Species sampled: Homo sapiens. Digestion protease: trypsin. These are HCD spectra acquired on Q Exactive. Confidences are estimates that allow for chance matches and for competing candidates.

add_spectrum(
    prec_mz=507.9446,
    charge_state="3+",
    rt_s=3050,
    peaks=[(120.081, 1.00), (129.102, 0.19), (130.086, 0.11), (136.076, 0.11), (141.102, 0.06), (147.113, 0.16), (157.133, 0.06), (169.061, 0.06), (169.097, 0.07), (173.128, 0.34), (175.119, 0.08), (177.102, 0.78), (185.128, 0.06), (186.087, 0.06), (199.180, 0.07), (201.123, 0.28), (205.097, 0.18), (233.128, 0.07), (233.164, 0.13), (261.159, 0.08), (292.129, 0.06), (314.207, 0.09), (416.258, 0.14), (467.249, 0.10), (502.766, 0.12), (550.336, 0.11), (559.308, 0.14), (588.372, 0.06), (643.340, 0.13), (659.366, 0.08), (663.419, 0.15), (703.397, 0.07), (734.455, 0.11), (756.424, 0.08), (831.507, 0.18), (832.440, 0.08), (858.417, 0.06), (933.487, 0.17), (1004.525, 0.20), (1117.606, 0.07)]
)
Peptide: GFSLLATEDKEALK (prob. 99%)
Theoretical neutral mass: 1520.8086 Da; Error: +2.2 ppm; Explained intensity: 71%; Bond coverage: 9 of 13; From protein: Poly [ADP-ribose] polymerase 1 (PARP1, P09874); Protein positions: 183-196; Measured neutral mass: 1520.812 Da; Residues the ladder does not order: G1-F2, K10-L13
Interpreted peaks: 120.08: imm. F; 129.10: y1-H2O; 130.09: y1-NH3; 147.11: y1; 157.13: LA-CO internal; 173.13: SL-CO internal; 177.10: a2; 185.13: LA internal; 201.12: SL internal; 205.10: b2; 292.13: b3; 314.21: y3-NH3; 467.25: y8++; 502.77: y9++; 559.31: y10++; 588.37: y5; 659.37: y12++; 703.40: y6; 832.44: y7; 933.49: y8; 1004.53: y9; 1117.61: y10
Probable second peptide in the scan: ANPALYVLR (2+, m/z 508.80): 175.12: y1; 186.09: b2; 550.34: y4; 663.42: y5; 734.46: y6; 831.51: y7